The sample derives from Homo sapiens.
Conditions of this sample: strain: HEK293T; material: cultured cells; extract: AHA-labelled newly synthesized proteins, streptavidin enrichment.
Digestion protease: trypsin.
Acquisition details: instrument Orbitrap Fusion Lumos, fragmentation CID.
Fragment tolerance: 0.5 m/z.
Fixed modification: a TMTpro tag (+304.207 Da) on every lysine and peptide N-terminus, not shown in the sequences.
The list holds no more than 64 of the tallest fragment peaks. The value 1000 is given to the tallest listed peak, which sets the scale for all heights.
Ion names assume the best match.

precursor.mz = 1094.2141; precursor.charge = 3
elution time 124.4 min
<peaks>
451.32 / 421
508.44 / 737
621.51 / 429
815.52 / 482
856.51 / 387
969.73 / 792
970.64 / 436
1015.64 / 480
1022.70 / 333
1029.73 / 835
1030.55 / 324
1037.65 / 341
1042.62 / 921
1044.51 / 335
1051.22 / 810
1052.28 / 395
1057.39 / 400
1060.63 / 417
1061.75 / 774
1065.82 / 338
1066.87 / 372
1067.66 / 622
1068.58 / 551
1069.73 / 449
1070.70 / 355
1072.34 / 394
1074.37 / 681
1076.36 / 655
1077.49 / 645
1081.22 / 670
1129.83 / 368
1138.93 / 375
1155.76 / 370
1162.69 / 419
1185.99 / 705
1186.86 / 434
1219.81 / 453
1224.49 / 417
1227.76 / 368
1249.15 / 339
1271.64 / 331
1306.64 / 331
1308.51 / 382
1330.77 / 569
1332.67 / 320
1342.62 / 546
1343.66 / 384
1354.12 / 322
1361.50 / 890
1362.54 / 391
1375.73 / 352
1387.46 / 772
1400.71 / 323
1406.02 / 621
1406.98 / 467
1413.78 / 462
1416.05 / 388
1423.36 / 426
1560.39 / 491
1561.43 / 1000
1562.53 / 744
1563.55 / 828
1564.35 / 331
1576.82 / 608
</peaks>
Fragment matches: 451.32: y1 | 508.44: y2 | 621.51: y3 | 815.52: y5 | 856.51: b5 | 1015.64: y7 | 1162.69: y8 | 1219.81: y9 | 1306.64: y21^2 | 1330.77: b21^2 | 1332.67: y10 | 1342.62: b9 | 1343.66: b9+i | 1387.46: b22^2 | 1413.78: b10 | 1416.05: b23^2 | 1423.36: y23^2 | 1576.82: y12 or b11
Shortlist: {"MSFGEIEEDAYQEDLGFSLGHLGK": 0.99}
PTMs: only the fixed ones | Calculated mass: 3279.6255 Da | Bonds covered: 13 of 23 | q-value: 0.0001 | Protein: U4/U6 small nuclear ribonucleoprotein Prp31 (PRPF31, Q8WWY3) | Position in protein: 378-401 | Species: Homo sapiens | Residues whose order the peaks leave open: S2-F3, G4-E5, I6-D9, Y11-D14, S18-L19, G20-H21